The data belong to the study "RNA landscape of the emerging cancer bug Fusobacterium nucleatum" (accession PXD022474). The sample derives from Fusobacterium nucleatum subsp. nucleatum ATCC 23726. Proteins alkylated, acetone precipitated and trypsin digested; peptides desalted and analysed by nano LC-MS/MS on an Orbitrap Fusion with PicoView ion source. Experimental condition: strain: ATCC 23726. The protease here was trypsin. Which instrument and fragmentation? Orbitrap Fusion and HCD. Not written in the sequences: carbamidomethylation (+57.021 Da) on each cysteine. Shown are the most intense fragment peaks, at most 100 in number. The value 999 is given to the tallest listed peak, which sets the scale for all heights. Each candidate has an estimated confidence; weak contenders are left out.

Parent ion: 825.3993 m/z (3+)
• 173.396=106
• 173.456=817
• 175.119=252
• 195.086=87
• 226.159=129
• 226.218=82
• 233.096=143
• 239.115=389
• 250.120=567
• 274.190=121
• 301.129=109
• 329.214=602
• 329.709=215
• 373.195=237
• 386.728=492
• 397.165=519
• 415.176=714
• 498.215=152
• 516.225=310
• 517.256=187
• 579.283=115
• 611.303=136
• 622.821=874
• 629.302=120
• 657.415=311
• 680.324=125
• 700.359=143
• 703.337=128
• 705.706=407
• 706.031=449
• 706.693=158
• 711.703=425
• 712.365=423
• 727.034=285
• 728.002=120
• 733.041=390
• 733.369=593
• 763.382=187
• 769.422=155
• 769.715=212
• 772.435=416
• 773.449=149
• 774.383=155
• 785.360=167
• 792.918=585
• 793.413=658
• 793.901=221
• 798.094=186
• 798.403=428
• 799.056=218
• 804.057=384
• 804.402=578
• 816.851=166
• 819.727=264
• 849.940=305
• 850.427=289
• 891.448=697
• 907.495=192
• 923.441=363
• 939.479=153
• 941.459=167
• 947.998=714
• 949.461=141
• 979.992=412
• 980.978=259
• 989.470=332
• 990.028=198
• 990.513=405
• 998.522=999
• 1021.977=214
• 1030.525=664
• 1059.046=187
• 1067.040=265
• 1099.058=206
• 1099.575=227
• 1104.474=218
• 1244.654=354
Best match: NYHTLM(+15.99)NPKDSQAADDQVRVR
P(correct): 99%
PTMs: oxidation on M6; Monoisotopic mass: 2473.1768 Da; Mass error: -0.3 ppm; Matched intensity: 48%; Backbone bonds with an ion: 12 of 20; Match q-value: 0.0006; From protein: Major outer membrane protein (HMPREF0397_1003, D5RCR8); Protein positions: 114-134; Protein's organism: Fusobacterium nucleatum; Observed mass: 2473.176 Da; Stretches of unproven order: N1-Y2, P8-K9, S11-D15, Q17-R19
Peaks accounted for: y1 175.119; a2 250.120; y2 274.190; y5 2+ 329.214; y6 2+ 386.728; b3-H2O 397.165; b3 415.176; b4-H2O 498.215; b4 516.225; b5-H2O 611.303; y11 2+ 622.821; b5 629.302; y5 657.415; y12 2+ 680.324; y19 3+ 733.041; y6 772.435; b14-H2O 2+ 785.360; y14 2+ 792.918; y14 2+ iso1 793.413; p-NH3 3+ 819.727; y15 2+ 849.940; y16 2+ 923.441; y17-CH4SO 2+ 947.998; y17 2+ 979.992; y18-CH4SO 2+ 998.522; y18 2+ 1030.525; y19 2+ 1099.058; y11 1244.654